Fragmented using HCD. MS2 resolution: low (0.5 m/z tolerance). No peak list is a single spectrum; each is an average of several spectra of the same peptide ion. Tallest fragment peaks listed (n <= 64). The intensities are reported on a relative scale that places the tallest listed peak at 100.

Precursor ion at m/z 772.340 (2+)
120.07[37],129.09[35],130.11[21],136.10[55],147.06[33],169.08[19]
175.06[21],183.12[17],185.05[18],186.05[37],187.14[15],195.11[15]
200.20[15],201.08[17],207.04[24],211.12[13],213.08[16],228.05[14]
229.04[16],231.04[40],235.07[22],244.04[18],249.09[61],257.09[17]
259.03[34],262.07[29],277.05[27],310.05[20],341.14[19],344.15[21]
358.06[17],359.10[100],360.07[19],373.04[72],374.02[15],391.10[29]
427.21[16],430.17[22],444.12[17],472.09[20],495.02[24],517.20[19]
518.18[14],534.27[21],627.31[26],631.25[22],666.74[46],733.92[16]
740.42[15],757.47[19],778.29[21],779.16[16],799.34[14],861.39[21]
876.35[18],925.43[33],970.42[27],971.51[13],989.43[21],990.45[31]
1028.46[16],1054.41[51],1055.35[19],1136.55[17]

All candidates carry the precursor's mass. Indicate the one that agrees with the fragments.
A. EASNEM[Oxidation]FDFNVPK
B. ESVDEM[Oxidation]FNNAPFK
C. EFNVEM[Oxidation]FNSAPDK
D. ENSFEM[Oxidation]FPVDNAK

Chosen: C (EFNVEM[Oxidation]FNSAPDK). Matched fragment ions of the b and y series: 4 for A, 2 for B, 11 for C and 2 for D.

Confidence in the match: 99%
Fragment annotation: {"immonium F": 120.07, "y1-H2O": 129.09, "y1": 147.06, "y2-H2O": 244.04, "a2": 249.09, "b2-H2O": 259.03, "y2": 262.07, "b2": 277.05, "y3-H2O": 341.14, "y3": 359.10, "y3 M+1": 360.07, "b3-H2O": 373.04, "b3": 391.10, "y4": 430.17, "b4-H2O": 472.09, "y5": 517.20, "y6": 631.25, "y7": 778.29, "y8": 925.43, "y9": 1054.41, "y9 M+1": 1055.35}